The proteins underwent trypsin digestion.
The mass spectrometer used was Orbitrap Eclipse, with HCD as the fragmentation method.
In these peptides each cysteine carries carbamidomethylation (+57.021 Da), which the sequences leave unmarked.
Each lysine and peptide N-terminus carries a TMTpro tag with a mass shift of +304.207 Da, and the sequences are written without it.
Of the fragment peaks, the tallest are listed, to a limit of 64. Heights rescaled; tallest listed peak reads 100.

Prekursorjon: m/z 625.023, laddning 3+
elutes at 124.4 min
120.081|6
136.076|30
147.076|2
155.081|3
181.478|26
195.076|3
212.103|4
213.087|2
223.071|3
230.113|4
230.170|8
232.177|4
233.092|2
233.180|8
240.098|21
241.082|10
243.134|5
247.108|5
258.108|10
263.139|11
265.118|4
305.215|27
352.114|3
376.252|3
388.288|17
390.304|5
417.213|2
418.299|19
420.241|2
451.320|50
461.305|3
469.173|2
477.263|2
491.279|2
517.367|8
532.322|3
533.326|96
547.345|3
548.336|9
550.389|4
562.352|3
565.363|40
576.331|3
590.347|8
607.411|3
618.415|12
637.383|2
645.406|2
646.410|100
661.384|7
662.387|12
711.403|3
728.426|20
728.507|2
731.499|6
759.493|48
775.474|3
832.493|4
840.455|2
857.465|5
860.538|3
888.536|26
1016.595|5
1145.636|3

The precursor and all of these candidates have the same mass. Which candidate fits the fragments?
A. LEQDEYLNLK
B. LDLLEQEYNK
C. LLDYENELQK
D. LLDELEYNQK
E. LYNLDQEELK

B, peptide LDLLEQEYNK.

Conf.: 0.99
Peaks accounted for: 136.076 is imm. Y | 230.113 is int(EQ-28) | 240.098 is int(EQ-18) | 243.134 is int(LE) | 258.108 is int(EQ) | 305.215 is intact tag | 390.304 is a1 | 418.299 is b1 | 451.320 is y1 | 533.326 is b2 | 548.336 is y2-17 | 565.363 is y2 | 618.415 is a3 | 646.410 is b3 | 711.403 is y3-17 | 728.426 is y3 | 731.499 is a4 | 759.493 is b4 | 857.465 is y4 | 860.538 is a5 | 888.536 is b5 | 1016.595 is b6 | 1145.636 is b7